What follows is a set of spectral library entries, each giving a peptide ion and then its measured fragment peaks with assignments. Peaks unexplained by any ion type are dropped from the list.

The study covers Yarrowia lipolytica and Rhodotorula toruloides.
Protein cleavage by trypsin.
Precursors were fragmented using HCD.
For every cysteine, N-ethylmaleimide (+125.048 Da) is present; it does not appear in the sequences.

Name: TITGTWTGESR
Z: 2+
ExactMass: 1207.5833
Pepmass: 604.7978
x: [994.456,187.144,893.410,735.341,215.139,549.265,976.445,836.388,448.215,488.727,262.150,159.091,595.799,316.186,409.691,175.119]
intensity: [100,78,27,24,22,14,13,11,11,10,8,8,7,5,5,3]
label: ["y(9)","a(2)","y(8)","y(6)","b(2)","y(5)","y(9)-18","y(7)","y(4)","y(9)-18^2","y(2)","W immonium","parent-18^2","b(3)","y(7)-18^2","y(1)"]
P(correct): 99%

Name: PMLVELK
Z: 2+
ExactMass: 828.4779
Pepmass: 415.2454
x: [601.396,732.435,201.105,129.102,260.198,147.113,229.100,488.308,371.227,570.298,130.086,389.241]
intensity: [100,82,57,53,44,42,29,20,17,16,15,14]
label: ["y(5)","y(6)","a(2)","y(1)-18","y(2)","y(1)","b(2)","y(4)","y(3)-18","b(5)","y(1)-17","y(3)"]
P(correct): 99%

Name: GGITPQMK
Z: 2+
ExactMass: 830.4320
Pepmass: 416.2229
x: [503.264,604.312,329.181,226.118,215.138,278.152,586.301,228.133,407.219,147.112,406.211,187.143,302.659,357.158,378.708,717.393,389.185,252.135,143.117,388.201,458.207,129.101,272.160,115.049,311.171,130.085,171.111,309.154,327.164,200.139]
intensity: [100,91,21,21,16,16,15,13,12,9,9,9,9,9,9,8,8,7,7,7,6,6,5,5,5,4,4,4,4,3]
label: ["y(4)","y(5)","b(4)","internal PQ","internal IT","y(2)","y(5)-18","b(3)","parent-18^2","y(1)","y(3)","internal IT-28","y(5)^2","internal PQM","y(7)-18^2","y(6)","y(3)-17","y(4)^2","internal GI-28","y(3)-18","internal TPQM","y(1)-18","internal GIT","b(2)","b(4)-18","y(1)-17","internal GI","internal TPQ-18","internal TPQ","a(3)"]
P(correct): 99%

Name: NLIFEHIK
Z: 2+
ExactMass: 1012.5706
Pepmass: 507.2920
x: [786.451,200.139,673.367,228.134,341.219,527.262,397.256,414.178,526.300,393.730,498.780,450.272,147.113,899.537,110.071,260.197,251.151,754.391,130.086,655.356,129.102,324.193]
intensity: [100,86,74,37,16,12,9,8,8,6,6,6,5,4,3,3,3,2,2,2,2,2]
label: ["y(6)","a(2)","y(5)","b(2)","b(3)","internal IFEH","y(3)","internal FEH","y(4)","y(6)^2","parent-17^2","y(7)^2","y(1)","y(7)","H immonium","y(2)","internal HI","b(6)","y(1)-17","y(5)-18","y(1)-18","b(3)-17"]
P(correct): 99%